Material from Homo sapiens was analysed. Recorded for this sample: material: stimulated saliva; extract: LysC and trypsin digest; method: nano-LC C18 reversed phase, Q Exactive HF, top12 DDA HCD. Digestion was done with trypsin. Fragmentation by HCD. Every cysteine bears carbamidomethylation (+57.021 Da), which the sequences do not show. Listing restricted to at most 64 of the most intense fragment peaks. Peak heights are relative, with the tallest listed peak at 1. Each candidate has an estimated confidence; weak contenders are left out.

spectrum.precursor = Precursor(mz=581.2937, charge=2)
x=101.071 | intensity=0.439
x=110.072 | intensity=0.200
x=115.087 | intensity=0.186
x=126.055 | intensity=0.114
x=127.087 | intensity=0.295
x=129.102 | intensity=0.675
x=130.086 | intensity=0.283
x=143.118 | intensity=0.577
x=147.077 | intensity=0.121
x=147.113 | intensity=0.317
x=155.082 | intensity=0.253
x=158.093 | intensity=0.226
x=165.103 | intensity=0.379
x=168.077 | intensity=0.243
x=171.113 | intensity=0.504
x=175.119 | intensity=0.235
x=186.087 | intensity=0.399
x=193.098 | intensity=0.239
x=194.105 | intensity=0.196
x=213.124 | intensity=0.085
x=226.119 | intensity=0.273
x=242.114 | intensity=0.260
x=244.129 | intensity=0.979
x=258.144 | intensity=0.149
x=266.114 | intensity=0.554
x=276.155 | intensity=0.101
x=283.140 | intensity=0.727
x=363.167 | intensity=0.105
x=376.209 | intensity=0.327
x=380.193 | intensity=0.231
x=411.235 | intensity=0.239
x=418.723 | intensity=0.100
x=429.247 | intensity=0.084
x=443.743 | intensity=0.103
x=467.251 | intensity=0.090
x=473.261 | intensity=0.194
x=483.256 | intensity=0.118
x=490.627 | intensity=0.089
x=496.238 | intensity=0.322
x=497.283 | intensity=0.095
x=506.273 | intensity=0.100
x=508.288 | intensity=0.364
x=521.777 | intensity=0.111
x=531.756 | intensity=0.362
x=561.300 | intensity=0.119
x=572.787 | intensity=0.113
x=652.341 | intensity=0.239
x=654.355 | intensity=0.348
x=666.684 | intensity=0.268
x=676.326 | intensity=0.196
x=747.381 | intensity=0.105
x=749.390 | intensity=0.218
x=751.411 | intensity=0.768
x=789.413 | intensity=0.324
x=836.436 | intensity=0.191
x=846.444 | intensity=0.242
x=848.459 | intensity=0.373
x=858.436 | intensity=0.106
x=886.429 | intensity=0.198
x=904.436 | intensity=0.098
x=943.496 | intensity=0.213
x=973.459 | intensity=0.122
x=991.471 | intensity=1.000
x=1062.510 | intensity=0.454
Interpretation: VASDLDRQ[+0.9840]EK, 0.99
Formula: C47H80N14O20
Monoisotopic mass: 1160.5673 Da
Share of listed intensity explained: 33%
Backbone bonds with an ion: 8 of 9
Protein match: Periplakin (PPL, O60437)
Organism: Homo sapiens
Measured neutral mass: 1160.573 Da
Labelled peaks:
x=101.071 | intensity=0.439 | ion=none
x=110.072 | intensity=0.200 | ion=none
x=115.087 | intensity=0.186 | ion=none
x=126.055 | intensity=0.114 | ion=none
x=127.087 | intensity=0.295 | ion=none
x=129.102 | intensity=0.675 | ion=y1-H2O
x=130.086 | intensity=0.283 | ion=y1-NH3
x=143.118 | intensity=0.577 | ion=a2
x=147.077 | intensity=0.121 | ion=none
x=147.113 | intensity=0.317 | ion=y1
x=155.082 | intensity=0.253 | ion=none
x=158.093 | intensity=0.226 | ion=none
x=165.103 | intensity=0.379 | ion=none
x=168.077 | intensity=0.243 | ion=none
x=171.113 | intensity=0.504 | ion=b2
x=175.119 | intensity=0.235 | ion=none
x=186.087 | intensity=0.399 | ion=none
x=193.098 | intensity=0.239 | ion=none
x=194.105 | intensity=0.196 | ion=none
x=213.124 | intensity=0.085 | ion=none
x=226.119 | intensity=0.273 | ion=none
x=242.114 | intensity=0.260 | ion=none
x=244.129 | intensity=0.979 | ion=none
x=258.144 | intensity=0.149 | ion=b3
x=266.114 | intensity=0.554 | ion=none
x=276.155 | intensity=0.101 | ion=y2
x=283.140 | intensity=0.727 | ion=none
x=363.167 | intensity=0.105 | ion=none
x=376.209 | intensity=0.327 | ion=none
x=380.193 | intensity=0.231 | ion=none
x=411.235 | intensity=0.239 | ion=none
x=418.723 | intensity=0.100 | ion=none
x=429.247 | intensity=0.084 | ion=none
x=443.743 | intensity=0.103 | ion=none
x=467.251 | intensity=0.090 | ion=none
x=473.261 | intensity=0.194 | ion=none
x=483.256 | intensity=0.118 | ion=none
x=490.627 | intensity=0.089 | ion=none
x=496.238 | intensity=0.322 | ion=y8²⁺
x=497.283 | intensity=0.095 | ion=none
x=506.273 | intensity=0.100 | ion=none
x=508.288 | intensity=0.364 | ion=none
x=521.777 | intensity=0.111 | ion=none
x=531.756 | intensity=0.362 | ion=y9²⁺
x=561.300 | intensity=0.119 | ion=y4
x=572.787 | intensity=0.113 | ion=none
x=652.341 | intensity=0.239 | ion=none
x=654.355 | intensity=0.348 | ion=none
x=666.684 | intensity=0.268 | ion=none
x=676.326 | intensity=0.196 | ion=y5
x=747.381 | intensity=0.105 | ion=none
x=749.390 | intensity=0.218 | ion=none
x=751.411 | intensity=0.768 | ion=none
x=789.413 | intensity=0.324 | ion=y6
x=836.436 | intensity=0.191 | ion=none
x=846.444 | intensity=0.242 | ion=none
x=848.459 | intensity=0.373 | ion=none
x=858.436 | intensity=0.106 | ion=a8
x=886.429 | intensity=0.198 | ion=b8
x=904.436 | intensity=0.098 | ion=y7
x=943.496 | intensity=0.213 | ion=none
x=973.459 | intensity=0.122 | ion=y8-H2O
x=991.471 | intensity=1.000 | ion=y8
x=1062.510 | intensity=0.454 | ion=y9